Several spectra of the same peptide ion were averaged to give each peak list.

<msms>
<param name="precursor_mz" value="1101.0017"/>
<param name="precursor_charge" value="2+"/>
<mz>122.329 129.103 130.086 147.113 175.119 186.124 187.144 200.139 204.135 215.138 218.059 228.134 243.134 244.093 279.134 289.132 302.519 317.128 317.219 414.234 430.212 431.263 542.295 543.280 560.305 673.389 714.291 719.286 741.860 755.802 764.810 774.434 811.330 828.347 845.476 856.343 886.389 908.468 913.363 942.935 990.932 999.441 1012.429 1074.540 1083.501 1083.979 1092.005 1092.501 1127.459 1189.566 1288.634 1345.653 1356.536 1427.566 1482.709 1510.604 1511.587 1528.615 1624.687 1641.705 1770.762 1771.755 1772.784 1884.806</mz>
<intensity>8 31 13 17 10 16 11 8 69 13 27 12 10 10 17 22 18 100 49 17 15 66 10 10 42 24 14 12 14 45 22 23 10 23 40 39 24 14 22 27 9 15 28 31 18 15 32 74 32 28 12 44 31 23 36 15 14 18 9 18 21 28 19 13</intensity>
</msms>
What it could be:
- C[Carbamidomethyl]GVLC[Carbamidomethyl]EHGVDNDATLENLGK (prob. 98%)
PTMs: carbamidomethylation on C1 and carbamidomethylation on C5
Chemical formula: C89H145N27O34S2
Intensity explained: 93%
Protein match: Delta-aminolevulinic acid dehydratase (hemB, P0ACB2)
Species: Escherichia coli
Assigned peaks: 129.103 = y1-H2O, 130.086 = y1-NH3, 147.113 = y1, 186.124 = y2-H2O, 187.144 = internal-TL-CO, 200.139 = internal-NL-CO, 204.135 = y2, 215.138 = internal-TL, 218.059 = b2, 228.134 = internal-NL, 243.134 = internal-LE, 244.093 = internal-EN, 289.132 = a3, 317.128 = b3, 317.219 = y3, 414.234 = y4-NH3, 430.212 = b4, 431.263 = y4, 542.295 = y5-H2O, 543.280 = y5-NH3, 560.305 = y5, 673.389 = y6, 714.291 = b13^2, 719.286 = b6, 741.860 = y14^2, 755.802 = b14-H2O^2, 764.810 = b14^2, 774.434 = y7, 828.347 = a7, 845.476 = y8, 856.343 = b7, 886.389 = y16^2, 913.363 = b8, 942.935 = y17^2, 990.932 = b18-NH3^2, 999.441 = b18^2, 1012.429 = b9, 1074.540 = y10, 1092.005 = precursor-H2O^2, 1092.501 = precursor-NH3^2, 1127.459 = b10, 1189.566 = y11, 1288.634 = y12, 1345.653 = y13, 1356.536 = b12, 1427.566 = b13, 1482.709 = y14, 1510.604 = b14-H2O, 1511.587 = b14-NH3, 1528.615 = b14, 1624.687 = b15-NH3, 1641.705 = b15, 1770.762 = b16, 1771.755 = b16 isotope, 1772.784 = b16 2nd isotope, 1884.806 = b17

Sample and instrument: The analysed material came from Escherichia coli. The fragments were produced by HCD.